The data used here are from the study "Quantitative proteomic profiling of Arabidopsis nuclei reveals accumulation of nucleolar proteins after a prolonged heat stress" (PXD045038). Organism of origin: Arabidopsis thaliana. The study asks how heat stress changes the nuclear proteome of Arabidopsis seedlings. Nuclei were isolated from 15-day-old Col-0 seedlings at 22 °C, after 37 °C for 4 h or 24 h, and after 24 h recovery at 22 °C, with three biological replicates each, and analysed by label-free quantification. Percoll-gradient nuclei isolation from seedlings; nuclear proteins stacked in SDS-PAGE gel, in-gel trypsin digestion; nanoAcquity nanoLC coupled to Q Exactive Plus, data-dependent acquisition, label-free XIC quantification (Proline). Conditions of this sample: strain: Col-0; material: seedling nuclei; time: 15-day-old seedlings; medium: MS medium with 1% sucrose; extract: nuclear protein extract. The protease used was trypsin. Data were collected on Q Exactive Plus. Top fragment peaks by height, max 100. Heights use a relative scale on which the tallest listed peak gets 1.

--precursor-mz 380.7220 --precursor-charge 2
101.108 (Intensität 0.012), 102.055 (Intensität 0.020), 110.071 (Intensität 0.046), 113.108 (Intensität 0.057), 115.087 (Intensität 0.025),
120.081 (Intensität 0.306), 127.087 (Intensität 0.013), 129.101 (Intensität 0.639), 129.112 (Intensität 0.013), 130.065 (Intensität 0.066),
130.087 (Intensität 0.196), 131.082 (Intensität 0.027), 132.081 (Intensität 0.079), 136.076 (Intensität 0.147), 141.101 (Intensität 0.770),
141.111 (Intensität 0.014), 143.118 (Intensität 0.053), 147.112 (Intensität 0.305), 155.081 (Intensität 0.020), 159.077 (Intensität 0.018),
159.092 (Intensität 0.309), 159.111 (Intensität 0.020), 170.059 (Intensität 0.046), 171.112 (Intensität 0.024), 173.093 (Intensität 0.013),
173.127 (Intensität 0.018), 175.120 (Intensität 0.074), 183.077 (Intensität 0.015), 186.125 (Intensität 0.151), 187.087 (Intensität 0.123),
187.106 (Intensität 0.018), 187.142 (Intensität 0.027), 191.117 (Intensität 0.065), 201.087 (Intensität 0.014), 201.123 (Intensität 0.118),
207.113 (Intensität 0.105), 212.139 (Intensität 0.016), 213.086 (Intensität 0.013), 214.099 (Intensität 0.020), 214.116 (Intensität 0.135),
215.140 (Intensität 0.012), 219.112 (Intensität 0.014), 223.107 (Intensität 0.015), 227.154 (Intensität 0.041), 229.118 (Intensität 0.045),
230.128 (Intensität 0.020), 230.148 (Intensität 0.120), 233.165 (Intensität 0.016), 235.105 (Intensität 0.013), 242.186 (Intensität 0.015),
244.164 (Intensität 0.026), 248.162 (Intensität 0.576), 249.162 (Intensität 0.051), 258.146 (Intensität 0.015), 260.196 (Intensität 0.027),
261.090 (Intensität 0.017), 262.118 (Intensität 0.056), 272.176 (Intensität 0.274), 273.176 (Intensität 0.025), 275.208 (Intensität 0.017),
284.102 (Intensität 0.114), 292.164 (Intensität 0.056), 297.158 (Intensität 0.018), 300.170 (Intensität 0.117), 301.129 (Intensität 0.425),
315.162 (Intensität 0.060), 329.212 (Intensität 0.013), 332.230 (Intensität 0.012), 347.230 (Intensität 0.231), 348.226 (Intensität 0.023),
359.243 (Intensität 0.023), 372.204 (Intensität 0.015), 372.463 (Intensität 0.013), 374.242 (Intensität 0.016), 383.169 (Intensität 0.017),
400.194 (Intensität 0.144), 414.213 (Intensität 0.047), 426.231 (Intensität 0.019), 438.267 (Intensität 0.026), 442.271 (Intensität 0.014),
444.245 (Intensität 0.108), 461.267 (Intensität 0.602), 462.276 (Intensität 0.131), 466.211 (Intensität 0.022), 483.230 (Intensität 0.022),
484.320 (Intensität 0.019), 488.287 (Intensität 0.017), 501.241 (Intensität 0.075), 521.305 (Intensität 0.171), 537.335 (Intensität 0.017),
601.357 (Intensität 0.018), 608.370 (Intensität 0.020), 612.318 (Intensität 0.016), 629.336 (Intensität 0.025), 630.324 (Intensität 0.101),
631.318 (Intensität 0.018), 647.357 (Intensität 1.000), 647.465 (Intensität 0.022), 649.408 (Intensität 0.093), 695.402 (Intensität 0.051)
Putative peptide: KNGNSIK (45%); or KNNGSIK (35%)
Observed mass: 759.429 Da
Fragment assignments, taking the likeliest candidate:
ion	m/z
a1	101.108
y1-H2O	129.101
y1-NH3	130.087
y1	147.112
y2-H2O	242.186
y2	260.196
a3	272.176
b3	300.170
y3-H2O	329.212
y3	347.230
parent-NH3++	372.204
b4	414.213
y4-NH3	444.245
y4	461.267
b5-H2O	483.230
b5	501.241